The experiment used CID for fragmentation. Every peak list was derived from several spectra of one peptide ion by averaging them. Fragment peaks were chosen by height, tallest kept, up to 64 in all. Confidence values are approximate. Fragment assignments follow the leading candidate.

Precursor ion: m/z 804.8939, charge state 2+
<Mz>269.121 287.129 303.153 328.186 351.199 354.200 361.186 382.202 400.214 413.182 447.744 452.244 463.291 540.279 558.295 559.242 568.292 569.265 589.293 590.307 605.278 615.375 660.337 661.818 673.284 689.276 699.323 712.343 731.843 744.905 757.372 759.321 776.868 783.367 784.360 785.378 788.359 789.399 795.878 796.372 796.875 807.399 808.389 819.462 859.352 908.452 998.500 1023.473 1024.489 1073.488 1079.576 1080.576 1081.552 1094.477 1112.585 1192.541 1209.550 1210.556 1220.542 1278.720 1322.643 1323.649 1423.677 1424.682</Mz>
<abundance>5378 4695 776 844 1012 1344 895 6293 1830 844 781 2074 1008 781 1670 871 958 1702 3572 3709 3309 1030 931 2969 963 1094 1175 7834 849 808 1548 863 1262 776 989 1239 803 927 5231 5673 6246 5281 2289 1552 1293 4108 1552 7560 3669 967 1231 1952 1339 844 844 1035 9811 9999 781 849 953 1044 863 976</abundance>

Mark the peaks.
351.199: y3 +FGK
452.244: y4 +T
589.293: y5 +H
660.337: y6 +A
807.399: y7 +F
908.452: y8 +T
1023.473: y9 +D
1209.550: y10 +W
605.278: y10(2+)
1322.643: y11 +I
661.818: y11(2+)
1423.677: y12 +T
712.343: y12(2+)
287.129: b3 +GQT
400.214: b4 +I
731.843: b13(2+)
789.399: y7-H2O
1192.541: y10-NH3
269.121: b3-H2O
382.202: b4-H2O
569.265: b5-NH3
784.360: b7-H2O
795.878: precursor-H2O(2+)
796.372: precursor-NH3(2+)
796.875: precursor-NH3(2+) isotope
808.389: y7 isotope
1024.489: y9 isotope
1210.556: y10 isotope
1323.649: y11 isotope
1424.682: y12 isotope

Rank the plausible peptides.
GQTIWDTFAHTFGK
Probability correct: 99%
Other candidates: n/a